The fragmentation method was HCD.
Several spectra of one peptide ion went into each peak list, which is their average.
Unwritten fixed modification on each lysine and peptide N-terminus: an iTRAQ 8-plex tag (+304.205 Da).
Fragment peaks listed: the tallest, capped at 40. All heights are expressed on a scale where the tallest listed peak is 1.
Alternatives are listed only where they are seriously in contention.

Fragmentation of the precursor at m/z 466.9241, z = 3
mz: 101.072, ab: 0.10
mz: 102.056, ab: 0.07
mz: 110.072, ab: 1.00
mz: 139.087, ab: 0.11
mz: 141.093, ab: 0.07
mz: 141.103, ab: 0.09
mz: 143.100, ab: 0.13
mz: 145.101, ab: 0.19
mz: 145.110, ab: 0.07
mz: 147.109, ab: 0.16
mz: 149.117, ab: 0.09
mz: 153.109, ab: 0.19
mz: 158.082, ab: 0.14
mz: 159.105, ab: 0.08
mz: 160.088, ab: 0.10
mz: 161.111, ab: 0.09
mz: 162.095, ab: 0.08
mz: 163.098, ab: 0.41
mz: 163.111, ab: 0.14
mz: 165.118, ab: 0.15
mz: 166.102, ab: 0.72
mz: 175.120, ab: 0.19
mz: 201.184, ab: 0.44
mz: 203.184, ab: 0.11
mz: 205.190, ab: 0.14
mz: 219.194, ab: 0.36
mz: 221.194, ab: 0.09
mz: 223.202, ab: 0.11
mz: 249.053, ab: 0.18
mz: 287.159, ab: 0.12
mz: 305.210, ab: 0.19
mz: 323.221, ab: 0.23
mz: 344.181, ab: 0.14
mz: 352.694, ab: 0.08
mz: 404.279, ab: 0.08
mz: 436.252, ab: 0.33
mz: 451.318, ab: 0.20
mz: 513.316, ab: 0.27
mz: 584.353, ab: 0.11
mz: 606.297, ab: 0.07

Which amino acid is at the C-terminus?
R, arginine.

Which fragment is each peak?
  175.12 y1
  513.32 y4
  584.35 y5
  436.25 b1
  287.16 b2^2+
  344.18 b3^2+
  101.07 imm Q
  110.07 imm H
  305.21 intact tag

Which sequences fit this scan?
MHNQAPIQR - 99%